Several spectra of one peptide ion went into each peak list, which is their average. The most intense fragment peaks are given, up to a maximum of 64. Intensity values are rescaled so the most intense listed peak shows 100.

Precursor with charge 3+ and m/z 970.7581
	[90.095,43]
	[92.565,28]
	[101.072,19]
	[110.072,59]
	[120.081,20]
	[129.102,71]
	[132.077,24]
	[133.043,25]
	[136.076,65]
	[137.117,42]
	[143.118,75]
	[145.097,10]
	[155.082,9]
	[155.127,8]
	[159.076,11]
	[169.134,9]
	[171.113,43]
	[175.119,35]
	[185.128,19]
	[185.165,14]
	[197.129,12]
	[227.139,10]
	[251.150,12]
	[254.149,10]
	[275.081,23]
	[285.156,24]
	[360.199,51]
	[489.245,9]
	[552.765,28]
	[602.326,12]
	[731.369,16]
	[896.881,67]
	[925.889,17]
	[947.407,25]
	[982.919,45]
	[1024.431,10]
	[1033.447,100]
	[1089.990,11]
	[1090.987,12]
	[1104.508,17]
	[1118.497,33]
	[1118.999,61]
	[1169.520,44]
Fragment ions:
175.119	y1 +R
360.199	y3 +QG
489.245	y4 +E
602.326	y5 +I
731.369	y6 +E
552.765	y9 2+ +NCR
896.881	y15 2+
947.407	y16 2+ +T
982.919	y17 2+ +A
1033.447	y18 2+ +T
1089.990	y19 2+ +I
171.113	b2 +GL
285.156	b3 +N
143.118	a2
159.076	internal TG
275.081	internal NC(cam)
101.072	immonium Q
133.043	immonium C(cam)
First choice: GLNC(cam)ETGITATPC(cam)GVC(cam)DNCREIEQGR (very strong, 99%)
Modified residues: carbamidomethylation on C4, carbamidomethylation on C13 and carbamidomethylation on C16 | Explained intensity: 48% | Cleavages seen: 13 of 25

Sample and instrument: Taxon: Escherichia coli. Fragmentation = HCD.